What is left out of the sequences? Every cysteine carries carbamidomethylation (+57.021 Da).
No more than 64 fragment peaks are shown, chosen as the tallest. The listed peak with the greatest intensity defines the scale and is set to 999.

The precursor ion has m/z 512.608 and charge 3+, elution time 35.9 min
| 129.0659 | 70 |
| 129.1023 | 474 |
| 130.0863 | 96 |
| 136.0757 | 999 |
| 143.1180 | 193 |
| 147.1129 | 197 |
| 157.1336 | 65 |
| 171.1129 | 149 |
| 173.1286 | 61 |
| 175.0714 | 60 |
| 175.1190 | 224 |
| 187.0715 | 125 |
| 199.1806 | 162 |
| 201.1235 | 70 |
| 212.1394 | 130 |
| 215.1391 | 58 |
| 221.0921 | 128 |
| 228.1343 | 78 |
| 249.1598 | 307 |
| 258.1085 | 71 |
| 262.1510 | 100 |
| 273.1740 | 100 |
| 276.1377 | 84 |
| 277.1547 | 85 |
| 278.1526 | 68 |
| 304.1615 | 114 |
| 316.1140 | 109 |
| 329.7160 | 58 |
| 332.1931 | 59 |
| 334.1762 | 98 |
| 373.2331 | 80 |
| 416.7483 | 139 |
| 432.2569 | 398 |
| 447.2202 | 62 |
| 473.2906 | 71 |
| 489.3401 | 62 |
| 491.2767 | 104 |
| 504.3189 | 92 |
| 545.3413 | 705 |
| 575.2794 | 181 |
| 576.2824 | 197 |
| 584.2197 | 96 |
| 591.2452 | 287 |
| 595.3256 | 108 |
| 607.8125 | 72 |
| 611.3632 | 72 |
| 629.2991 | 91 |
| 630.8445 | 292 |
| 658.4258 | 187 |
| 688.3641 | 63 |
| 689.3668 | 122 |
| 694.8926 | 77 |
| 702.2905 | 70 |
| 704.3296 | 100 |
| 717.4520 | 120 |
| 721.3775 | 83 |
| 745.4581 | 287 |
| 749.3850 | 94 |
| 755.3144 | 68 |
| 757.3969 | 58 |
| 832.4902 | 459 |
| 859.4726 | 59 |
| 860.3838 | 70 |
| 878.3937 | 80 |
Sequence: M[+15.9949]KADEISSIIKER - 99%
Calculated mass: 1534.8025 Da | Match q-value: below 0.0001 | Residues whose order the peaks leave open: D4-E5
Annotation:
| 129.0659 | 70 | (n/a)
| 129.1023 | 474 | (n/a)
| 130.0863 | 96 | (n/a)
| 136.0757 | 999 | (n/a)
| 143.1180 | 193 | (n/a)
| 147.1129 | 197 | (n/a)
| 157.1336 | 65 | (n/a)
| 171.1129 | 149 | (n/a)
| 173.1286 | 61 | (internal-IS-28)
| 175.0714 | 60 | (internal-SS)
| 175.1190 | 224 | (y1)
| 187.0715 | 125 | (internal-AD)
| 199.1806 | 162 | (n/a)
| 201.1235 | 70 | (internal-IS)
| 212.1394 | 130 | (b2-64)
| 215.1391 | 58 | (n/a)
| 221.0921 | 128 | (n/a)
| 228.1343 | 78 | (n/a)
| 249.1598 | 307 | (n/a)
| 258.1085 | 71 | (n/a)
| 262.1510 | 100 | (n/a)
| 273.1740 | 100 | (y4^2+)
| 276.1377 | 84 | (b2)
| 277.1547 | 85 | (n/a)
| 278.1526 | 68 | (n/a)
| 304.1615 | 114 | (y2)
| 316.1140 | 109 | (internal-ADE)
| 329.7160 | 58 | (y5^2+)
| 332.1931 | 59 | (n/a)
| 334.1762 | 98 | (n/a)
| 373.2331 | 80 | (y6^2+)
| 416.7483 | 139 | (y7^2+)
| 432.2569 | 398 | (y3)
| 447.2202 | 62 | (n/a)
| 473.2906 | 71 | (y8^2+)
| 489.3401 | 62 | (n/a)
| 491.2767 | 104 | (precursor-64^3+)
| 504.3189 | 92 | (n/a)
| 545.3413 | 705 | (y4)
| 575.2794 | 181 | (n/a)
| 576.2824 | 197 | (n/a)
| 584.2197 | 96 | (n/a)
| 591.2452 | 287 | (b5)
| 595.3256 | 108 | (y10^2+)
| 607.8125 | 72 | (n/a)
| 611.3632 | 72 | (n/a)
| 629.2991 | 91 | (n/a)
| 630.8445 | 292 | (y11^2+)
| 658.4258 | 187 | (y5)
| 688.3641 | 63 | (n/a)
| 689.3668 | 122 | (n/a)
| 694.8926 | 77 | (y12^2+)
| 702.2905 | 70 | (n/a)
| 704.3296 | 100 | (b6)
| 717.4520 | 120 | (n/a)
| 721.3775 | 83 | (n/a)
| 745.4581 | 287 | (y6)
| 749.3850 | 94 | (n/a)
| 755.3144 | 68 | (n/a)
| 757.3969 | 58 | (n/a)
| 832.4902 | 459 | (y7)
| 859.4726 | 59 | (n/a)
| 860.3838 | 70 | (b8-18)
| 878.3937 | 80 | (b8)

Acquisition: The study's record names Sulfurospirillum multivorans and Sulfurospirillum cavolei NBRC 109482. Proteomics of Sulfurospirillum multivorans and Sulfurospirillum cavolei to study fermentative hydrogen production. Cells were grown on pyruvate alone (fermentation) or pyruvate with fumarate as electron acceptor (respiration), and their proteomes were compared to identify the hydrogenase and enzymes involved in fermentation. Recorded for this sample: material: cells; extract: crude extract, short SDS gel cleanup. Enzyme used for proteolysis: trypsin. Instrument: Orbitrap Fusion (fragmentation by HCD).